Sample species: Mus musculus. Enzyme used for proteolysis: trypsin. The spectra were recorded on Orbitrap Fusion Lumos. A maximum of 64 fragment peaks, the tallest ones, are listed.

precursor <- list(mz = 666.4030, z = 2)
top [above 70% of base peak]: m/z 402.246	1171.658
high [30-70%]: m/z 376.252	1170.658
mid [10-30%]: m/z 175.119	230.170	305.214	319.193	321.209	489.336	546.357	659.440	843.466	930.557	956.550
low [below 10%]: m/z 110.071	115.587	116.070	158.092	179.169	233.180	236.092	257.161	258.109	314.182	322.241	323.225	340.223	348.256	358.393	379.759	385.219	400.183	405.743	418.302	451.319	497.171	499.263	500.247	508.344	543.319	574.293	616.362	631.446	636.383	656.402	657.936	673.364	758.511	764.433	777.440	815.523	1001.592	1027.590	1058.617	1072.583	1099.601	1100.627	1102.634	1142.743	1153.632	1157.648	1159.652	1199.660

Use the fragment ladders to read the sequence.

With a charge of 2+, the precursor at m/z 666.4030 amounts to 1330.791 Da as a neutral molecule.

y ions: C-terminus first, starting mass water plus a proton (19.018):
y1 175.119: +156.101 = R
y 402.246: +227.127 = maybe A + R, or L/I + N, or Q + V; order not shown
y 574.293: +172.047 = maybe D + G; order not shown
y 673.364: +99.071 = V
y 843.466: +170.102 = maybe A + V, or G + L/I; order not shown
y 956.550: +113.084 = L/I
Gap from the last y ion to MH+: 375.25 = A with the terminal +304.21

Stepping through the b ions from the N-terminus, beginning from a proton (1.007):
b1 376.252: +375.245 = A with the terminal +304.21
b2 489.336: +113.084 = L/I
b3 546.357: +57.021 = G
b4 659.440: +113.083 = L/I
b5 758.511: +99.071 = V
b6 815.523: +57.012 = G
b7 930.557: +115.034 = D
b8 1001.592: +71.035 = A
b9 1058.617: +57.025 = G
Delta mass, final b ion to full peptide (MH+ minus water): 255.17 = maybe R + V; order not shown

Across the two ladders, b 1058.617 to the complement of y 175.119: 99.07 = V

matched_peptide = (tmtpro)-AIGIVGDAGVR; calculated_mass = 1330.789 Da. The masses do not tell L from I, so that choice is not read from the ladders.

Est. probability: 99%
Peak assignments: {"y1-NH3": 158.092, "y1": 175.119, "y2-NH3": 257.161, "whole tag": 305.214, "y3-NH3": 314.182, "a1": 348.256, "b1": 376.252, "y4-NH3": 385.219, "y4": 402.246, "b2": 489.336, "y5-H2O": 499.263, "y5-NH3": 500.247, "b3": 546.357, "y6": 574.293, "a4": 631.446, "b4": 659.440, "y7": 673.364, "b5": 758.511, "b6": 815.523, "y9": 843.466, "b7": 930.557, "y10": 956.550, "b8": 1001.592, "b9": 1058.617}